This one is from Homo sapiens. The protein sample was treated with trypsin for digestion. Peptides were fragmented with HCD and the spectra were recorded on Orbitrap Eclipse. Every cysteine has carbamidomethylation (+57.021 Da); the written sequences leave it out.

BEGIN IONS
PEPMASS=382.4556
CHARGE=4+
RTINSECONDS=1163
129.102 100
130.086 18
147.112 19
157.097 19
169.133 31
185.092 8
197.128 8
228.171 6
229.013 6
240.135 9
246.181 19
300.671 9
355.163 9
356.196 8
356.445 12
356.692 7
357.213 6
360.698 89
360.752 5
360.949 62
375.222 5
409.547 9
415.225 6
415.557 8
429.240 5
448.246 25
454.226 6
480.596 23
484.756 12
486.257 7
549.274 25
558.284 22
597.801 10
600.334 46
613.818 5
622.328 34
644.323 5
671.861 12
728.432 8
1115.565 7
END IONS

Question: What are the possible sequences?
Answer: SPVKEEEKPQEVK
Confidence in the match: 99%

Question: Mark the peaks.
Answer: y1-H2O = 129.10, y1-NH3 = 130.09, y1 = 147.11, a2 = 157.10, int PV-CO = 169.13, b2 = 185.09, int PV = 197.13, y2-H2O = 228.17, y2 = 246.18, y5(2+) = 300.67, int PQE = 355.16, y3-H2O = 357.21, y12(4+) = 360.70, y12(4+) 13C = 360.95, y3 = 375.22, y10(3+) = 415.23, y10(3+) 13C = 415.56, y7(2+) = 429.24, y11(3+) = 448.25, y12(3+) = 480.60, y8-H2O(2+) = 484.76, y4-NH3 = 486.26, y9-H2O(2+) = 549.27, y9(2+) = 558.28, y5 = 600.33, y10-NH3(2+) = 613.82, y10(2+) = 622.33, y11(2+) = 671.86, y6 = 728.43, y9 = 1115.57